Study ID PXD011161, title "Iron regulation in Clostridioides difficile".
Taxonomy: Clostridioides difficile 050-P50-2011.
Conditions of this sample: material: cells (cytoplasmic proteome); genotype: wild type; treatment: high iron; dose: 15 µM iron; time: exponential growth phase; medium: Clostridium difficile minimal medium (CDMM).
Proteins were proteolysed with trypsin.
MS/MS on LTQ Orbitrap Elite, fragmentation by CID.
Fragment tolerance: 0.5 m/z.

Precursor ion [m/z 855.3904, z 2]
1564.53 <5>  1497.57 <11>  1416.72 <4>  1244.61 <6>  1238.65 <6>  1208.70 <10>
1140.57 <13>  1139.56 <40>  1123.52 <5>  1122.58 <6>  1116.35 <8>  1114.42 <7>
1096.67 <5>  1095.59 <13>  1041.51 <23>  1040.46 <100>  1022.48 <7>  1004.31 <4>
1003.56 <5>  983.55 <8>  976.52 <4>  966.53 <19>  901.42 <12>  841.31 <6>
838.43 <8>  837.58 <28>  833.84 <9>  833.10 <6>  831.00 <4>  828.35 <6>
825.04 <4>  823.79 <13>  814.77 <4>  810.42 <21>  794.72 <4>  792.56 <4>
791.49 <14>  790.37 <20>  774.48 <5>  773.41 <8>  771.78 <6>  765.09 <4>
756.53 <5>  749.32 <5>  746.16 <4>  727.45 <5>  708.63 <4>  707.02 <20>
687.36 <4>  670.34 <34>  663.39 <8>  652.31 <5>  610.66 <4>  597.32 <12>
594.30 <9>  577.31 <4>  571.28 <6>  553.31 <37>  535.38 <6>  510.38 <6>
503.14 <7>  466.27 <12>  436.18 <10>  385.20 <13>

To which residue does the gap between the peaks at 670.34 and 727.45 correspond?
The gap comes to 57.11. The residue that fits is glycine (G), residue mass 57.02.

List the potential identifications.
1) (pyro)-QSVSSVVGEM(ox)LQDGM(ox)K, 99%

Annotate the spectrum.
  385.20 b4
  466.27 y4
  553.31 b6-H2O
  571.28 b6
  577.31 y5-NH3
  594.30 y5
  652.31 b7-H2O
  663.39 y12 2+
  670.34 b7
  707.02 y13 2+
  727.45 b8
  756.53 y14 2+
  983.55 y8
  1003.56 b10
  1022.48 y9-H2O
  1040.46 y9
  1041.51 y9 13C
  1122.58 y10-NH3
  1123.52 y10-NH3 13C
  1139.56 y10
  1140.57 y10 13C
  1238.65 y11
  1244.61 b12
  1416.72 b14

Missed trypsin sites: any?
The peptide contains none.